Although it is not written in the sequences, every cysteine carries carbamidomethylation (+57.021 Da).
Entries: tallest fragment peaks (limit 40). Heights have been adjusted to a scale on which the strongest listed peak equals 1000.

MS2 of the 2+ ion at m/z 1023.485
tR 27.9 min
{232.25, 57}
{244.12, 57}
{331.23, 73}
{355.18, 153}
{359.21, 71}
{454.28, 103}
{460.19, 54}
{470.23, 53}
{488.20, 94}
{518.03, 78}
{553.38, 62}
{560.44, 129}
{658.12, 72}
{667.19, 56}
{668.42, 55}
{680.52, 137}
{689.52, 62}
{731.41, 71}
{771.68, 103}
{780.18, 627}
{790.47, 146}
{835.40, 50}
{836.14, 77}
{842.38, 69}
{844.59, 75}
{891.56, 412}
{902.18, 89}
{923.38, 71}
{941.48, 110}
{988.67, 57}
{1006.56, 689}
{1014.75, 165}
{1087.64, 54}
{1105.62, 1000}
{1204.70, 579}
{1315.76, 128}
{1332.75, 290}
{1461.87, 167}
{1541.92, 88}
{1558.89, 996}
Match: GGEDEPEQVVDTTETKVGR
How sure: confident
Mods: none
Chemical formula: C83H136N24O36
Theoretical neutral mass: 2044.9549 Da
Explained intensity: 90%
Backbone bonds with an ion: 13 of 18
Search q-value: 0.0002
Measured neutral mass: 2044.955 Da
Order not shown by the fragments: G1-E3, T15-V17, G18-R19
Matched peaks: y2+ at 232.25, y5+ at 560.44, y6+ at 689.52, y7+ at 790.47, y8+ at 891.56, y9+ at 1006.56, y10+ at 1105.62, y10++ at 553.38, y11+ at 1204.70, y12+ at 1332.75, y12++ at 667.19, y13+ at 1461.87, y13++ at 731.41, y14+ at 1558.89, y14++ at 780.18, y15++ at 844.59, y16++ at 902.18, b3+ at 244.12, b4+ at 359.21, b5+ at 488.20, b8+ at 842.38, b9+ at 941.48, y9-H2O+ at 988.67, y10-H2O+ at 1087.64, y12-NH3+ at 1315.76, y12-H2O++ at 658.12, y14-NH3+ at 1541.92, y15-H2O++ at 835.40, b5-H2O+ at 470.23, b9-H2O+ at 923.38, a5+ at 460.19, parent-H2O++ at 1014.75

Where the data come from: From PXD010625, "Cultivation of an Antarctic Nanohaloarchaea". The study cultivates the Antarctic nanohaloarchaeon Candidatus Nanohaloarchaeum antarcticus and shows it depends on the haloarchaeal host Halorubrum lacusprofundi. Proteomics of an enrichment co-culture rich in the nanohaloarchaeon assessed its metabolic pathways and the very large SPEARE protein. Protein from one culture was separated by gel electrophoresis into molecular-weight slices, and each slice was analysed. Digested with trypsin. Instrument used: Orbitrap Fusion Lumos. Fragment tolerance: 0.5 m/z.